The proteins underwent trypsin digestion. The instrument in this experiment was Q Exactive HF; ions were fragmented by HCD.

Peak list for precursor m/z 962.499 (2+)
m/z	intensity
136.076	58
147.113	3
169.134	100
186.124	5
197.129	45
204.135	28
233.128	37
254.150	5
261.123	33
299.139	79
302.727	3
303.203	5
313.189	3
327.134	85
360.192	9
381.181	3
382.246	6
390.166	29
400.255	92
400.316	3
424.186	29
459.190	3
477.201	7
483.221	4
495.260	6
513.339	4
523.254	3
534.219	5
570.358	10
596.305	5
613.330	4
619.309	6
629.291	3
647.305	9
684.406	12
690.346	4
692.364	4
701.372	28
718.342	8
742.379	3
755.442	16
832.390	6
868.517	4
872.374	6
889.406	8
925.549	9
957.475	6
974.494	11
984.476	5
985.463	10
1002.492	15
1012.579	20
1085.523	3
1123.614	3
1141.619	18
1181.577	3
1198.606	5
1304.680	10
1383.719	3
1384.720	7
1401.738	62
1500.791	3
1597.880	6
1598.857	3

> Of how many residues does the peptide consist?
A total of 18 residues.

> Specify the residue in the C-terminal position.
Residue: lysine (K).

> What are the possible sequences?
1. YYPVPYESGLANGLPVGK, 0.99

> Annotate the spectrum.
136.076  Imm-Y
147.113  y1
169.134  internal PV-CO
186.124  y2-H2O
197.129  internal PV
204.135  y2
233.128  internal YP-CO
254.150  internal PVG
261.123  internal YP
299.139  a2
303.203  y3
327.134  b2
360.192  internal YPV
382.246  y4-H2O
390.166  internal PYE
400.255  y4
424.186  b3
477.201  internal PYES
495.260  a4
513.339  y5
523.254  b4
534.219  internal PYESG
570.358  y6
647.305  internal PYESGL
684.406  y7
692.364  y14-H2O++
701.372  y14++
755.442  y8
868.517  y9
925.549  y10
1012.579  y11
1123.614  y12-H2O
1141.619  y12
1304.680  y13
1383.719  y14-H2O
1384.720  y14-NH3
1401.738  y14
1500.791  y15

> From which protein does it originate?
32 kDa beta-galactoside-binding lectin (lec-1, P36573, Caenorhabditis elegans), residues 147 to 164.

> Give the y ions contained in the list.
y1, y2, y3, y4, y5, y6, y7, y8, y9, y10, y11, y12, y13, y14 and y15.